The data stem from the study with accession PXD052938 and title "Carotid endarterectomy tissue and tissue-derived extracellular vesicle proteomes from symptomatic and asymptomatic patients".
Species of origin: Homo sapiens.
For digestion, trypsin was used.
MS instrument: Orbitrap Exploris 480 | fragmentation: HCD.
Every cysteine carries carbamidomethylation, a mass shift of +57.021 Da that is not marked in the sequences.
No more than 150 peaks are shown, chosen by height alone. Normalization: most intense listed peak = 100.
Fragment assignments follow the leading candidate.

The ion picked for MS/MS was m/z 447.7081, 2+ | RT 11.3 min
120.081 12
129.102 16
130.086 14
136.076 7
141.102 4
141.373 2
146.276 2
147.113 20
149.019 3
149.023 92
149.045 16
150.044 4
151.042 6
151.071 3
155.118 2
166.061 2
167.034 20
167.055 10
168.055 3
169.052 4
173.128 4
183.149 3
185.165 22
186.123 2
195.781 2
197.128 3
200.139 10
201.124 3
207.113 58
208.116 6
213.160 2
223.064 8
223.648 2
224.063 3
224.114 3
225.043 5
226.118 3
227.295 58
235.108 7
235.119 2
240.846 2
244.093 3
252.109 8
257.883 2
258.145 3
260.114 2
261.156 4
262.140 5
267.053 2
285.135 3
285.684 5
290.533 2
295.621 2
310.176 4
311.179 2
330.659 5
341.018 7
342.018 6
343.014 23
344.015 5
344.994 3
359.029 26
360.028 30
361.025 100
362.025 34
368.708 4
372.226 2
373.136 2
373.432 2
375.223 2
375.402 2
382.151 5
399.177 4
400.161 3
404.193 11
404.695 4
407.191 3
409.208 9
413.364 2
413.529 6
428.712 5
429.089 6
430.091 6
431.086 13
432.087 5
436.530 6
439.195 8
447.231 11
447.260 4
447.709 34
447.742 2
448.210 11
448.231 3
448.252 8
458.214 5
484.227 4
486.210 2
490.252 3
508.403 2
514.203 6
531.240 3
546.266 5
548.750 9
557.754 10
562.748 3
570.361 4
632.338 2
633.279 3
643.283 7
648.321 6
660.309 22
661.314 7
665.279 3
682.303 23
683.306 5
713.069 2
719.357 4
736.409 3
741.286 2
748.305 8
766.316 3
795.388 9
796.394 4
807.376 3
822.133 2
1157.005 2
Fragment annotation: y1 147.11, y2 262.14, y3 409.21, y4 546.27, y5 660.31, y5++ 330.66, y6 807.38, y6++ 404.19, b2 235.11, b4 486.21, b5 633.28, b6 748.31, y1-H2O 129.10, y1-NH3 130.09, y5-NH3 643.28, a2 207.11, a4 458.21, p-NH3++ 439.20, p++ 447.71, FNH internal 399.18, HFD internal 400.16, NHFD internal 514.20, imm(F) 120.08, a2 13C 208.12, y6++ 13C 404.70, p++ 13C 448.21, y5 13C 661.31
Best candidate: SFNHFDK [confident]
Modified residues: none
Mass error: -1.7 ppm
Intensity explained: 27%
Organism: Homo sapiens
Order not fixed by the main ion series: none